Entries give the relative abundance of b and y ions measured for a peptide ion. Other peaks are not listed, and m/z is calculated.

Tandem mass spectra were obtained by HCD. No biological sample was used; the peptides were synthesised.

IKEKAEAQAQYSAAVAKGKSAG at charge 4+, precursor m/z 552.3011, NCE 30
147.076; I=6 <y2>
242.186; I=11 <b2>
359.216; I=11 <y8^2+>
385.724; I=11 <b7^2+>
394.735; I=17 <y9^2+>
419.225; I=28 <y5>
430.253; I=11 <y10^2+>
449.753; I=22 <b8^2+>
473.769; I=44 <y11^2+>
485.272; I=22 <b9^2+>
546.281; I=17 <y17^3+>
547.320; I=22 <y6>
549.301; I=22 <b10^2+>
555.301; I=100 <y12^2+>
612.659; I=11 <y19^3+>
618.357; I=44 <y7>
619.330; I=39 <y13^2+>
654.849; I=61 <y14^2+>
655.673; I=44 <y20^3+>
698.371; I=39 <y21^3+>
699.404; I=17 <b6>
709.867; I=11 <b13^2+>
717.425; I=28 <y8>
745.386; I=11 <b14^2+>
754.397; I=6 <y16^2+>
770.441; I=17 <b7>
788.462; I=22 <y9>
854.437; I=11 <y18^2+>
859.500; I=11 <y10>
898.499; I=11 <b8>
946.532; I=17 <y11>
969.536; I=11 <b9>
1109.595; I=11 <y12>

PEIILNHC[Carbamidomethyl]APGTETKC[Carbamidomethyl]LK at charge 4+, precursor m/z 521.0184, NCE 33
147.113; I=25 <y1>
227.103; I=100 <b2>
260.197; I=10 <y2>
274.665; I=2 <y4^2+>
325.189; I=34 <y5^2+>
340.187; I=49 <b3>
389.710; I=2 <y6^2+>
409.232; I=9 <b7^2+>
420.228; I=45 <y3>
440.234; I=10 <y7^2+>
453.271; I=23 <b4>
467.892; I=16 <y12^3+>
468.745; I=6 <y8^2+>
489.247; I=19 <b8^2+>
505.906; I=4 <y13^3+>
517.271; I=89 <y9^2+>
524.766; I=19 <b9^2+>
543.601; I=10 <y14^3+>
548.323; I=24 <y4>
552.790; I=16 <y10^2+>
566.355; I=7 <b5>
581.296; I=12 <y15^3+>
601.803; I=7 <b11^2+>
618.990; I=11 <y16^3+>
632.805; I=11 <y11^2+>
649.370; I=43 <y5>
652.327; I=2 <b12^2+>
662.005; I=2 <y17^3+>
680.398; I=12 <b6>
701.334; I=20 <y12^2+>
758.356; I=17 <y13^2+>
778.413; I=23 <y6>
814.898; I=22 <y14^2+>
817.457; I=5 <b7>
871.440; I=21 <y15^2+>
879.460; I=10 <y7>
936.482; I=21 <y8>
977.487; I=5 <b8>
1033.535; I=40 <y9>
1048.524; I=11 <b9>
1104.572; I=8 <y10>
1264.602; I=6 <y11>

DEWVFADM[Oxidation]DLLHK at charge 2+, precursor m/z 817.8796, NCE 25
147.113; I=6 <y1>
245.077; I=11 <b2>
284.172; I=14 <y2>
397.256; I=7 <y3>
431.156; I=83 <b3>
510.340; I=5 <y4>
530.225; I=42 <b4>
553.271; I=10 <y9^2+>
602.805; I=14 <y10^2+>
625.367; I=3 <y5>
677.293; I=10 <b5>
695.845; I=40 <y11^2+>
748.330; I=6 <b6>
760.366; I=5 <y12^2+>
772.402; I=10 <y6>
863.357; I=2 <b7>
887.429; I=22 <y7>
958.466; I=43 <y8>
1105.535; I=100 <y9>
1125.419; I=1 <b9>
1204.603; I=26 <y10>
1238.503; I=3 <b10>
1351.588; I=2 <b11>
1390.682; I=3 <y11>
1488.646; I=5 <b12>

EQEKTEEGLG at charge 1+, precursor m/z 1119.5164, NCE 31
258.108; I=75 <b2>
387.151; I=67 <b3>
515.246; I=36 <b4>
616.294; I=80 <b5>
733.373; I=100 <y7>
745.336; I=95 <b6>
862.415; I=57 <y8>
874.379; I=97 <b7>
931.400; I=35 <b8>
1044.484; I=61 <b9>

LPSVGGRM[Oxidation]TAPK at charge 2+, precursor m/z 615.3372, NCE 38
147.113; I=40 <y1>
211.144; I=23 <b2>
244.166; I=100 <y2>
298.176; I=19 <b3>
315.203; I=9 <y3>
416.250; I=3 <y4>
458.239; I=3 <b9^2+>
466.753; I=9 <y9^2+>
493.758; I=3 <b10^2+>
510.269; I=10 <y10^2+>
542.284; I=3 <b11^2+>
558.795; I=72 <y11^2+>
776.408; I=18 <y7>
833.430; I=24 <y8>
915.472; I=5 <b9>
932.498; I=14 <y9>
986.509; I=18 <b10>
1019.530; I=31 <y10>
1116.583; I=5 <y11>

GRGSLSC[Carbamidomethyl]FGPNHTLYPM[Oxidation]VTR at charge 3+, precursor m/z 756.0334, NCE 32
175.119; I=34 <y1>
214.130; I=11 <b2>
276.167; I=6 <y2>
375.235; I=7 <y3>
471.267; I=11 <b5>
558.299; I=31 <b6>
619.323; I=63 <y5>
635.791; I=88 <b12^2+>
686.315; I=95 <b13^2+>
701.351; I=19 <y12^2+>
742.857; I=42 <b14^2+>
774.885; I=11 <y13^2+>
782.387; I=46 <y6>
824.388; I=49 <b15^2+>
865.398; I=27 <b8>
895.471; I=59 <y7>
898.416; I=8 <y15^2+>
922.420; I=82 <b9>
996.518; I=68 <y8>
1019.473; I=9 <b10>
1133.516; I=100 <b11>

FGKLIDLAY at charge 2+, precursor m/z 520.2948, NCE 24
182.081; I=90 <y1>
253.118; I=30 <y2>
333.192; I=3 <b3>
366.202; I=2 <y3>
394.239; I=11 <b7^2+>
429.758; I=25 <b8^2+>
446.276; I=3 <b4>
481.229; I=5 <y4>
559.360; I=15 <b5>
674.387; I=11 <b6>
787.471; I=39 <b7>
835.492; I=2 <y7>
858.508; I=100 <b8>
892.514; I=3 <y8>

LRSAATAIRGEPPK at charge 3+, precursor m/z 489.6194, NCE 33
147.113; I=4 <y1>
244.166; I=10 <y2>
270.192; I=1 <b2>
300.677; I=1 <b6^2+>
341.218; I=17 <y3>
428.262; I=1 <b4>
470.788; I=3 <b9^2+>
499.299; I=6 <b5>
527.282; I=2 <y5>
555.817; I=2 <y11^2+>
563.820; I=100 <b11^2+>
599.333; I=2 <y12^2+>
600.346; I=2 <b6>
612.346; I=30 <b12^2+>
671.383; I=2 <b7>

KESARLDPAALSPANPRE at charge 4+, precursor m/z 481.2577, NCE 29
148.060; I=10 <y1>
258.145; I=1 <b2>
342.177; I=71 <y6^2+>
385.693; I=12 <y7^2+>
400.717; I=6 <b7^2+>
401.214; I=27 <y3>
413.895; I=6 <b12^3+>
449.243; I=3 <b8^2+>
484.762; I=23 <b9^2+>
515.257; I=38 <y4>
520.280; I=100 <b10^2+>
576.822; I=47 <b11^2+>
586.294; I=27 <y5>
620.338; I=27 <b12^2+>
683.347; I=55 <y6>
704.383; I=2 <b14^2+>
770.379; I=9 <y7>
800.426; I=6 <b7>
968.516; I=1 <b9>
1039.553; I=6 <b10>

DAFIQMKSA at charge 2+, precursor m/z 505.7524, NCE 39
177.087; I=34 <y2>
187.071; I=87 <b2>
305.182; I=100 <y3>
334.140; I=68 <b3>
339.186; I=4 <y6^2+>
436.222; I=53 <y4>
447.224; I=8 <b4>
564.281; I=38 <y5>
677.365; I=25 <y6>
824.433; I=4 <y7>